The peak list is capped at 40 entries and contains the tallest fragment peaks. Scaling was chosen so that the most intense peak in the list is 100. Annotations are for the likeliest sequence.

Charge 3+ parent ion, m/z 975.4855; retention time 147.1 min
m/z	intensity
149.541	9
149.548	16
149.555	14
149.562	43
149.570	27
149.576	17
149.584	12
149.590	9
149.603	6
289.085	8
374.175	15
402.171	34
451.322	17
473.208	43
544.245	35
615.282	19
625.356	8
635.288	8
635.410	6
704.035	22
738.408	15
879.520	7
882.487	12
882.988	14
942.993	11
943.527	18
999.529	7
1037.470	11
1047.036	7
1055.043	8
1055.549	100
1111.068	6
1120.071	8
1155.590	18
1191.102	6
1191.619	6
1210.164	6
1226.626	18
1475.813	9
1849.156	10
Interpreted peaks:
451.322	y1 +K[TMTpro]
879.520	y5
625.356	y8²⁺ +VRD
1475.813	y10 +PE
738.408	y10²⁺
942.993	y14²⁺
1055.549	y17²⁺ +PGA
1120.071	y18²⁺ +E
1155.590	y19²⁺ +A
1191.102	y20²⁺ +A
1226.626	y21²⁺ +A
289.085	b2 +[Acetyl]-MD
402.171	b3 +L
473.208	b4 +A
544.245	b5 +A
615.282	b6 +A
1047.036	y17-NH3²⁺
1111.068	y18-H2O²⁺
374.175	a3
Suggested sequence: [Acetyl]-MDLAAAAEPGAGSQHPEVRDEVAEK[TMTpro]
Chance of being right: 0.99
Modified residues: acetylation on the N-terminus and a TMTpro tag on K25
Elemental formula: C117[13C]7H199N33[15N]2O44S
Error: +1.4 ppm
Intensity explained: 58%
Cleavages seen: 12 of 24
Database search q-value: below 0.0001
Precursor neutral mass: 2923.435 Da

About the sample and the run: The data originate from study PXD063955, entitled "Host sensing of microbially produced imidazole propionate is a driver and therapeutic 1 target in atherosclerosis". Sample from Mus musculus. Proteolysis was carried out with trypsin. Instrument: Orbitrap Fusion; fragmentation: HCD.